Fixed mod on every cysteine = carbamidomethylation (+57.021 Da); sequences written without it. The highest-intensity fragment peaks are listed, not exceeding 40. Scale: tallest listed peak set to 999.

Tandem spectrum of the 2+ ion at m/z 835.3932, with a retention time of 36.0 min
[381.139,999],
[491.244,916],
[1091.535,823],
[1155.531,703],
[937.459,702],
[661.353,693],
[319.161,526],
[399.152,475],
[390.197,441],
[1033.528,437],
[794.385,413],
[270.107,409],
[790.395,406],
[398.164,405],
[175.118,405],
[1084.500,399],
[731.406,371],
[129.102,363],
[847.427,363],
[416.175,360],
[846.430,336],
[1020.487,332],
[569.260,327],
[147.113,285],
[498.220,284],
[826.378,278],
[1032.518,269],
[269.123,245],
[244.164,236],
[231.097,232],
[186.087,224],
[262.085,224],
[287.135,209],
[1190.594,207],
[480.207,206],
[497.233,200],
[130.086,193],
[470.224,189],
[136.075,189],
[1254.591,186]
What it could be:
1. QGTEVAM[Oxidation]FEGITAGDK (99%)
Elemental formula: C70H112N18O27S; Calculated monoisotopic mass: 1668.7665 Da; Error: +3.2 ppm; Intensity explained: 67%; Bond coverage: 12 of 15; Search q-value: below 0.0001; Neutral mass: 1668.772 Da; Order taken from the database: Q1-G2, G10-I11, G14-D15
Ions assigned:
y1 147.113
y3 319.161
y4 390.197
y5 491.244
y7 661.353
y8 790.395
y9 937.459
y10 1084.500
y11 1155.531
y12 1254.591
b2 186.087
b3 287.135
b4 416.175
y1-H2O 129.102
y1-NH3 130.086
y11-CH4SO 1091.535
b3-H2O 269.123
b3-NH3 270.107
b4-H2O 398.164
b4-NH3 399.152
b5-H2O 497.233
b5-NH3 498.220
b6-NH3 569.260
precursor-H2O^2+ 826.378
int TE 231.097

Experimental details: Protein digestion was performed with trypsin. MS instrument: Q Exactive | fragmentation: HCD.